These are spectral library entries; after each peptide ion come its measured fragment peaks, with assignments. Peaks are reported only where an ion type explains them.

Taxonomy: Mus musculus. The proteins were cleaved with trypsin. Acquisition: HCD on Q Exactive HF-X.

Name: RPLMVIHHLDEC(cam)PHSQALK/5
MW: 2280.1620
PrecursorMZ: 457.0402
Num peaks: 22
104.053 72 imm M
110.072 41 imm H
129.102 76 y1-H2O
130.086 39 y1-NH3
133.043 16 imm C(cam)
147.113 68 y1
175.119 12 b3-H2O 2+
254.161 44 b2
339.249 11 a3
350.216 12 b3-NH3
367.245 100 b3
470.294 15 a4
478.898 13 y12 3+
498.286 55 b4
524.584 47 y13 3+
546.326 11 y5
562.280 25 y14 3+
595.303 34 y15 3+
597.359 13 b5
649.315 15 y11 2+
717.845 45 y12 2+
780.438 16 y7
Certainty: 99%